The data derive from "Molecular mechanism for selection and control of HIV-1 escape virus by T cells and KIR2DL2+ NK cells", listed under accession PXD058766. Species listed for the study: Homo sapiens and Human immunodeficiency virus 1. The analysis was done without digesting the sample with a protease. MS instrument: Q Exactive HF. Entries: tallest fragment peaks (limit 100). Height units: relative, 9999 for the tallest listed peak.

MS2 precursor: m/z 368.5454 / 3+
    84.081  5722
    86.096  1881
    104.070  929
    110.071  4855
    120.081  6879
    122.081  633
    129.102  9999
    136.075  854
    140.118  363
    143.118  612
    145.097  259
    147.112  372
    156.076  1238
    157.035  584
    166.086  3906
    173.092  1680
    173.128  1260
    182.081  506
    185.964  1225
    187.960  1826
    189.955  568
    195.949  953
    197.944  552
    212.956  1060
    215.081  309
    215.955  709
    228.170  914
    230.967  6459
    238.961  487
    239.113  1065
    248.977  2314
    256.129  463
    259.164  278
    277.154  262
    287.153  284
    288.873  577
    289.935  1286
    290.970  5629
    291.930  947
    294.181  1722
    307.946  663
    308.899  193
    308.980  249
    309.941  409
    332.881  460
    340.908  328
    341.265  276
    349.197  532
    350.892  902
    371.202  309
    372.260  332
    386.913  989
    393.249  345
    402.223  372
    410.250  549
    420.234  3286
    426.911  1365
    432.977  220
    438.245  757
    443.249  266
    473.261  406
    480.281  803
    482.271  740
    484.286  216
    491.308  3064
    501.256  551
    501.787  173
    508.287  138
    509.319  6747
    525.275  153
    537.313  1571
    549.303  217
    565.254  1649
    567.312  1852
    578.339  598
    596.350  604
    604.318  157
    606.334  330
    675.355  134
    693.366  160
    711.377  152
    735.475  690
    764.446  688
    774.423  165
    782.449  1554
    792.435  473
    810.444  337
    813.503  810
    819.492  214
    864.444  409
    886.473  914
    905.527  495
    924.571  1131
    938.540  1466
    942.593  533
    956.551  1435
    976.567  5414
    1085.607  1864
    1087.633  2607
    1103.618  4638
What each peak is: imm. K-NH3 at 84.08; imm. H at 110.07; imm. F at 120.08; y1 at 166.09; b2 at 239.11; y2-NH3 at 277.15; y2 at 294.18; b3-H2O at 349.20; y3 at 393.25; a4 at 410.25; b4-H2O at 420.23; b4 at 438.25; y4 at 480.28; a5 at 509.32; b5 at 537.31; y5-H2O at 549.30; y5 at 567.31; b6-H2O at 606.33; b7-H2O at 693.37; b7 at 711.38; a8 at 782.45; b8-H2O at 792.44; b8 at 810.44; b9 at 938.54; p at 1103.62
Proposed peptides:
#1 HTKAVSSVKF (0.99)
Mods: none | Theoretical neutral mass: 1102.6135 Da | Matched intensity: 38% | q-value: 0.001 | Protein's organism: Homo sapiens | Residues the ladder does not order: H1-T2, K3-A4